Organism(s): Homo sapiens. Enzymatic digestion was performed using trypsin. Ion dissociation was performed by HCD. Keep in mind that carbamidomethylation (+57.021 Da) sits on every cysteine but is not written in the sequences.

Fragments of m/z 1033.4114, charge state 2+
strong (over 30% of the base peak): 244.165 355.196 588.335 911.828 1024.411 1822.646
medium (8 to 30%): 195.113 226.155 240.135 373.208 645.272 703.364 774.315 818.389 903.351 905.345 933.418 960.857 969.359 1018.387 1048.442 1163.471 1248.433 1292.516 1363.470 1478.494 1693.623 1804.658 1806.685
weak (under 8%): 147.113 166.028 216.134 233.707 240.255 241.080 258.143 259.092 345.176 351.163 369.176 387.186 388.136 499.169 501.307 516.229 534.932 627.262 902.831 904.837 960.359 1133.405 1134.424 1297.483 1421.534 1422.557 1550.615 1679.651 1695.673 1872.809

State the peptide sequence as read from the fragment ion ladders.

Precursor: m/z 1033.4114; charge: 2+; neutral mass: 2064.808 Da.

The y ions, taken from the C-terminus, build up from water plus a proton (19.018):
y1 147.113: +128.095 = K
y2 244.165: +97.052 = P
y3 373.208: +129.043 = E
y4 501.307: +128.099 = K
y5 588.335: +87.028 = S
y6 703.364: +115.029 = D
y7 818.389: +115.025 = D
y8 933.418: +115.029 = D
y9 1048.442: +115.024 = D
y10 1163.471: +115.029 = D
y11 1292.516: +129.045 = E
y13 1550.615: +258.099 = a mass that would fit E + E
y14 1679.651: +129.036 = E
From the final y ion to the whole peptide (MH+): 386.16 = an open gap

b ladder from the N-terminus, baseline proton = 1.007:
b2 258.143: +257.136 = a gap that fits A + W, or E + K, or R + T (order open)
b3 387.186: +129.043 = E
b4 516.229: +129.043 = E
b5 645.272: +129.043 = E
b6 774.315: +129.043 = E
b7 903.351: +129.036 = E
b8 1018.387: +115.036 = D
b9 1133.405: +115.018 = D
b10 1248.433: +115.028 = D
b11 1363.470: +115.037 = D
b12 1478.494: +115.024 = D
b14 1693.623: +215.129 = a gap that fits K + S (order open)
b15 1822.646: +129.023 = E
(MH+ - H2O) less the final b ion: 225.16 = a gap that fits K + P (order open)

These singly charged ions give only part of the sequence: [257.136]EEEEEDDDDDSKEPK.

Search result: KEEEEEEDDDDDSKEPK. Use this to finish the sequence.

KE accounts for the 257.136 gap (calc. 257.138).
Peptide mass: 2064.813 Da (calculated).

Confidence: almost certain
Marked peaks:
m/z 244.165: y(2)
m/z 1024.411: precursor-H2O++
m/z 588.335: y(5)
m/z 911.828: b(15)++
m/z 355.196: y(3)-H2O
m/z 1822.646: b(15)
m/z 1478.494: b(12)
m/z 1804.658: b(15)-H2O
m/z 1292.516: y(11)
m/z 903.351: b(7)
m/z 226.155: y(2)-H2O
m/z 1693.623: b(14)
m/z 703.364: y(6)
m/z 645.272: b(5)
m/z 373.208: y(3)
m/z 1363.470: b(11)
m/z 1018.387: b(8)
m/z 969.359: y(16)++
m/z 960.857: y(16)-NH3++
m/z 818.389: y(7)
m/z 1163.471: y(10)
m/z 774.315: b(6)
m/z 933.418: y(8)
m/z 1048.442: y(9)
m/z 1248.433: b(10)
m/z 240.135: b(2)-H2O
m/z 902.831: b(15)-H2O++
m/z 1133.405: b(9)
m/z 258.143: b(2)
m/z 904.837: y(15)++
m/z 259.092: internal EE
m/z 516.229: b(4)
m/z 1550.615: y(13)
m/z 387.186: b(3)
m/z 1679.651: y(14)
m/z 1421.534: y(12)
m/z 960.359: b(16)++
m/z 147.113: y(1)
m/z 627.262: b(5)-H2O
m/z 216.134: internal SK
m/z 501.307: y(4)
m/z 369.176: b(3)-H2O
m/z 388.136: internal EEE
m/z 241.080: internal EE-H2O
m/z 345.176: internal SKE